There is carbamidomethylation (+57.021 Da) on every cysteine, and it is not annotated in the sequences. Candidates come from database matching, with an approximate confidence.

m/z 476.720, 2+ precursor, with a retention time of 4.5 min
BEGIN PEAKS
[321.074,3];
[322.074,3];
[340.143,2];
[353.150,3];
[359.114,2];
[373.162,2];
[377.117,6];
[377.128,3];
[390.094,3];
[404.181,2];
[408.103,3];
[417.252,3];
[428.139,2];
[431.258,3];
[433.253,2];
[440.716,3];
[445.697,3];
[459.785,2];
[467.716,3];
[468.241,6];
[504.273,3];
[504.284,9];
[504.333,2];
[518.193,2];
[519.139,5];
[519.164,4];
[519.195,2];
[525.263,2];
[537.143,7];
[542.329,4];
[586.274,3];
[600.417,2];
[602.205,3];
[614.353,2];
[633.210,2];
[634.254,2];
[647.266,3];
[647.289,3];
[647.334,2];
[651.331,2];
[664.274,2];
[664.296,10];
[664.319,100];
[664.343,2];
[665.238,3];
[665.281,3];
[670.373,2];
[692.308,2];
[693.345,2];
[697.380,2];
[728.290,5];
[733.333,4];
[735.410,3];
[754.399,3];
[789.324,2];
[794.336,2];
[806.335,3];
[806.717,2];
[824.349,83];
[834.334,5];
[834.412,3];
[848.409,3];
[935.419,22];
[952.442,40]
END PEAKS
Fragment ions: internal CC at 321.074 | internal CSE at 377.117 | internal CCS-H2O at 390.094 | internal CCS at 408.103 | y3 at 417.252 | precursor-H2O^2 at 467.716 | y4 at 504.273 | b4-H2O at 518.193 | b4-NH3 at 519.164 | y5-NH3 at 647.289 | y5 at 664.319 | b5 at 665.238 | y6-H2O at 806.335 | y6 at 824.349 | precursor at 952.442
Suggested sequence: KCCSELR (confident)
Mods: only the fixed ones
Chemical formula: C36H65N13O13S2
Monoisotopic mass: 951.4266 Da
Share of listed intensity explained: 61%
Termini: one end was not made by the enzyme
Stretches of unproven order: L6-R7

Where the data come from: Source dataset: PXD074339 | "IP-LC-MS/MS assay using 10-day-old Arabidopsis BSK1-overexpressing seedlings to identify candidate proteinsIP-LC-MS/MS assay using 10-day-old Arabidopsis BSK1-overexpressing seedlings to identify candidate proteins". The sample was prepared from Arabidopsis thaliana. Sample conditions: material: seedlings; time: 10 days; extract: anti-GFP immunoprecipitation. The proteins had been digested by trypsin. The measurements used timsTOF Pro as the mass spectrometer and CID for fragmentation.